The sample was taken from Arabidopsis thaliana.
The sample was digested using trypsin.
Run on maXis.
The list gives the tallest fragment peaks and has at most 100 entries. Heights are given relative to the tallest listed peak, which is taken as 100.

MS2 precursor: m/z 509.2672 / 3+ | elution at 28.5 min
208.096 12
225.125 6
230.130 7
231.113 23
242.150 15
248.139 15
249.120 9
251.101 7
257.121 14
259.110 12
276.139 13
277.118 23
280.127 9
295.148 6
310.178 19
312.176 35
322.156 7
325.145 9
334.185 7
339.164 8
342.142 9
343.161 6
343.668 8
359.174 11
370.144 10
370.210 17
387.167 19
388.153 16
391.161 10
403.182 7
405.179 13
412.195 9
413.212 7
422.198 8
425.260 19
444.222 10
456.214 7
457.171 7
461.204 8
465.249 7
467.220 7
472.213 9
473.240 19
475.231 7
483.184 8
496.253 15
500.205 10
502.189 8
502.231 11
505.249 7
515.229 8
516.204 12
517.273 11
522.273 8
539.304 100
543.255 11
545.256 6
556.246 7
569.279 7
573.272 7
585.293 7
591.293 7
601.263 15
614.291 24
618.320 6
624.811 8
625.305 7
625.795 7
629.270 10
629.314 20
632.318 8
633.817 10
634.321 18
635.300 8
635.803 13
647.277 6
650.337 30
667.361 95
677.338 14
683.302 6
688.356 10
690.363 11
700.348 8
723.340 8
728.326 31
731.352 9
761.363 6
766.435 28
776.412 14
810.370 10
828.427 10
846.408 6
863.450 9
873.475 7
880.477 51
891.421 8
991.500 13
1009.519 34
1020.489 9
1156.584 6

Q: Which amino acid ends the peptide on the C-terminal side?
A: R, arginine.

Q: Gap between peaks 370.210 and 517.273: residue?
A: The two peaks differ by 147.063; this matches phenylalanine (F), residue mass 147.068.

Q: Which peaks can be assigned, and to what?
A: 312.176 is y2+, 425.260 is y3+, 539.304 is y4+, 667.361 is y5+, 334.185 is y5++, 766.435 is y6+, 880.477 is y7+, 1009.519 is y8+, 1156.584 is y9+, 242.150 is b2+, 370.210 is b3+, 517.273 is b4+, 295.148 is y2-NH3+, 522.273 is y4-NH3+, 650.337 is y5-NH3+, 863.450 is y7-NH3+, 991.500 is y8-H2O+, 496.253 is y8-H2O++, 633.817 is y10-H2O++, 634.321 is y10-NH3++, 225.125 is b2-NH3+, 343.161 is int. ENV, 387.167 is int. QFE-H2O, 391.161 is int. FEN, 405.179 is int. QFE

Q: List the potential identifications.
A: LQQFENVQNLHR
How sure: 99%
Runners-up: none

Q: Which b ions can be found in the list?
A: b2, b3 and b4.

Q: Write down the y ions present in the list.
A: y2, y3, y4, y5, y6, y7, y8 and y9.

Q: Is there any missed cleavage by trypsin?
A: None were missed.